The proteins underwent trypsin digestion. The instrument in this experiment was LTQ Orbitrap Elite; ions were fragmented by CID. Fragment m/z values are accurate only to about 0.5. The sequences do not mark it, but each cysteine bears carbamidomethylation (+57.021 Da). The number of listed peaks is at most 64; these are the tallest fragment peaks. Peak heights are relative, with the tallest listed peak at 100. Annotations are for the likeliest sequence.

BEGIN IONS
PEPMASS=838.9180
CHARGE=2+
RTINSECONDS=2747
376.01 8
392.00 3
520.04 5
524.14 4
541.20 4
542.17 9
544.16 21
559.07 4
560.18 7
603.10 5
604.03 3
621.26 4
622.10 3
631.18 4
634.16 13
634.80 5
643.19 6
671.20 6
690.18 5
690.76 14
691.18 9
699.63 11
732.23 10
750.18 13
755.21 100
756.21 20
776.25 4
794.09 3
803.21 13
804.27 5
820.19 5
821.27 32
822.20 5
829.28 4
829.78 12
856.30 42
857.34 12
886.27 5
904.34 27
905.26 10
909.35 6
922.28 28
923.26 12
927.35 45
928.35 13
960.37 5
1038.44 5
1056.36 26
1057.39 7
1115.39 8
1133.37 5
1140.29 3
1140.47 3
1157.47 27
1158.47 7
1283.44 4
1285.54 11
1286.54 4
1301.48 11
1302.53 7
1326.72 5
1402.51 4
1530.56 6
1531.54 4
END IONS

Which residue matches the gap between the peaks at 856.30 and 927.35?
For a gap of 71.05, the match is alanine (A), with residue mass 71.04.

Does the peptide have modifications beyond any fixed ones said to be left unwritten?
No, none to report.

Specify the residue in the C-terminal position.
Lysine, i.e. K.

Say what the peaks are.
376.01 y3 +TQK; 544.16 y5 +PA; 755.21 y7 +PN; 856.30 y8 +T; 927.35 y9 +A; 1056.36 y10 +E; 1157.47 y11 +T; 1285.54 y12 +Q; 643.19 y12++; 699.63 y13++ +I; 392.00 b3 +MFI; 520.04 b4 +Q; 621.26 b5 +T; 750.18 b6 +E; 821.27 b7 +A; 922.28 b8 +T; 1133.37 b10 +PN; 1301.48 b12 +PA; 1402.51 b13 +T; 1530.56 b14 +Q; 909.35 y9-H2O; 1038.44 y10-H2O; 1140.47 y11-NH3; 634.16 y12-H2O++; 690.76 y13-H2O++; 603.10 b5-H2O; 732.23 b6-H2O; 803.21 b7-H2O; 904.34 b8-H2O; 1115.39 b10-H2O; 1283.44 b12-H2O; 829.78 precursor-H2O++; 756.21 y7 13C; 822.20 b7 13C; 857.34 y8 13C; 923.26 b8 13C; 928.35 y9 13C; 1057.39 y10 13C; 1158.47 y11 13C; 1286.54 y12 13C; 1302.53 b12 13C; 1531.54 b14 13C

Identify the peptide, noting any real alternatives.
1. MFIQTEATPNPATQK (prob. 99%)

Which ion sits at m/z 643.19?
At m/z 643.19 the ion is y12++, which denotes the last 12 residues (QTEATPNPATQK), charge 2+.

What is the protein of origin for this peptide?
NifU family protein (EHI47_32545, A0A444HLJ3, Rhizobium leguminosarum), residues 1 to 15; it is shared, with other genes numbering 8.

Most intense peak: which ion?
At m/z 755.21: y7, corresponding to the last 7 residues (PNPATQK), charge 1+.